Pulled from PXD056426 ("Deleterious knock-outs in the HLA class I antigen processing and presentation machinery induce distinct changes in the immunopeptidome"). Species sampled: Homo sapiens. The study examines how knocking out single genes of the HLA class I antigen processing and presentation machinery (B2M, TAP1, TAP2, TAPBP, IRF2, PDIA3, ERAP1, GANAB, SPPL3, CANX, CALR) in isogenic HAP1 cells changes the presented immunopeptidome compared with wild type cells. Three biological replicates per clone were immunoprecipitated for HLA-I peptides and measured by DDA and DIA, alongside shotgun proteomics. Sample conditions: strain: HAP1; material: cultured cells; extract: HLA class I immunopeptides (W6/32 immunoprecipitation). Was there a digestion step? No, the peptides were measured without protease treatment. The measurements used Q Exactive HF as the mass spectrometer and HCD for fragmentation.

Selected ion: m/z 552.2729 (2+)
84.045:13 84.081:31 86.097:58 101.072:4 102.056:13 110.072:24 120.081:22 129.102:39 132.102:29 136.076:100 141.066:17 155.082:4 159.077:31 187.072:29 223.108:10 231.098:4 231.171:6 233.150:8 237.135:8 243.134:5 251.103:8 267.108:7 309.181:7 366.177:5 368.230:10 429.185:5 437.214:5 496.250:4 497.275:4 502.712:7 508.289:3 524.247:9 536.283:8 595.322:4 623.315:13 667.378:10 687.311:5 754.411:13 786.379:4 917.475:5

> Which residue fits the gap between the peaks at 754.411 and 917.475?
Gap 163.064: tyrosine (Y), residue mass 163.063.

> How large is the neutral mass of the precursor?
1102.531 Da, where the mass equals 2 times (m/z − 1.00728).

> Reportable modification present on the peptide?
No modification to report.

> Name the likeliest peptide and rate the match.
GEYSGIEHVI
Chance of being right: 0.99

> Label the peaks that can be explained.
84.045 E-18 immonium | 86.097 L/I immonium | 102.056 E immonium | 110.072 H immonium | 132.102 y(1) | 136.076 Y immonium | 159.077 a(2) | 187.072 b(2) | 223.108 int. YS-28 | 231.171 y(2) | 237.135 int. HV | 243.134 int. IE | 251.103 int. YS | 267.108 int. EH | 366.177 int. EHV | 368.230 y(3) | 437.214 int. GIEH | 497.275 y(4) | 667.378 y(6) | 754.411 y(7) | 917.475 y(8)

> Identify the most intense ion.
Ion: Y immonium. m/z: 136.076. Corresponds to the immonium ion of tyrosine.